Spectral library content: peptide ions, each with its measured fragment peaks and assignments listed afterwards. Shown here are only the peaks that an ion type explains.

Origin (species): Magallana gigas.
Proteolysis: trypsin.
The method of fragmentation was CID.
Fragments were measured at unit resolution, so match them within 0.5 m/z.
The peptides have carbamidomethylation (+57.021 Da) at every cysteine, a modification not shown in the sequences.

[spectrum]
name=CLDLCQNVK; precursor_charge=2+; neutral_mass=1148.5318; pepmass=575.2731
[229.13,5] = y2-NH3
[246.19,40] = y2 or a2
[274.16,20] = b2
[360.32,8] = y3
[389.25,33] = b3
[390.29,6] = b3 13C
[488.32,18] = y4
[502.28,15] = b4
[503.24,6] = b4 13C
[566.10,89] = parent-H2O++
[648.35,57] = y5
[649.35,13] = y5 13C
[662.27,10] = b5
[761.38,30] = y6
[762.45,10] = y6 13C
[790.42,5] = b6
[876.45,100] = y7
[877.46,38] = y7 13C
[1003.53,11] = b8
[1004.56,6] = b8 13C
Certainty: very high

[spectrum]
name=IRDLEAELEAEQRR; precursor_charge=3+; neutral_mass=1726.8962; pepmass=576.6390
[230.27,31] = y3++
[330.32,47] = y5++
[385.33,12] = b3
[442.35,15] = y3-NH3 or y7-H2O++
[451.40,100] = y7++
[551.43,51] = y9++
[627.38,16] = b5
[642.36,23] = y5-NH3
[672.46,56] = y11++
[698.40,21] = b6
[729.71,69] = y12++
[771.45,13] = y6-NH3
[777.57,52] = b13++
[827.41,56] = b7
[828.45,16] = b7 13C
[940.43,11] = b8
[1069.54,17] = b9
[1269.55,11] = b11
Certainty: very high

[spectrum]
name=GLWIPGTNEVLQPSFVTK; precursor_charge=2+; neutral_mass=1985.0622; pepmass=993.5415
[357.28,15] = b3
[442.35,4] = a4
[470.30,11] = b4
[678.47,45] = y6
[679.43,6] = y6 13C
[725.50,2] = b7
[759.03,86] = y14++
[788.55,4] = y7-H2O
[789.51,8] = y7-NH3
[806.54,12] = y7
[815.55,26] = y15++
[839.33,5] = b8
[919.55,11] = y8
[968.57,3] = b9
[1018.71,4] = y9
[1067.59,6] = b10
[1180.61,12] = b11
[1261.69,6] = y11
[1291.72,3] = b12-NH3
[1308.68,34] = b12
[1309.72,8] = b12 13C
[1419.80,4] = y13
[1498.79,4] = y14-H2O
[1516.83,100] = y14
[1517.77,25] = y14 13C
[1639.87,3] = b15
Certainty: very high

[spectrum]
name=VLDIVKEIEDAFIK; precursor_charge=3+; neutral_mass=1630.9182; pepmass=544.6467
[185.16,3] = a2
[213.17,4] = b2
[596.58,6] = y10++
[653.14,6] = y11++
[710.63,100] = y12++
[722.43,2] = y6
[767.22,7] = y13++
[797.61,1] = b7
Certainty: very high

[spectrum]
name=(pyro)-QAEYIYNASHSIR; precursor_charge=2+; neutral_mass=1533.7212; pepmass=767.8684
[312.18,7] = b3
[375.33,11] = y3
[447.22,16] = a4
[475.12,63] = b4
[476.27,9] = b4 13C
[512.29,16] = y4
[513.30,4] = y4 13C
[530.89,13] = y9++
[560.27,11] = a5
[588.33,36] = b5
[589.27,6] = b5 13C
[599.31,32] = y5
[600.34,8] = y5 13C
[612.51,22] = y10++
[670.38,30] = y6
[671.39,6] = y6 13C
[751.38,6] = b6
[759.13,59] = parent-H2O++
[784.41,52] = y7
[785.42,18] = y7 13C
[929.42,3] = y8-H2O
[930.47,10] = y8-NH3
[931.41,3] = y8-NH3 13C
[936.41,18] = b8
[937.48,9] = b8 13C
[947.47,100] = y8
[948.47,48] = y8 13C
[1060.50,17] = y9
[1061.52,12] = y9 13C
[1142.49,4] = b10-H2O
[1143.49,5] = b10-NH3
[1160.52,4] = b10
[1247.61,3] = b11
[1342.63,4] = b12-H2O
[1360.64,4] = b12
Certainty: very high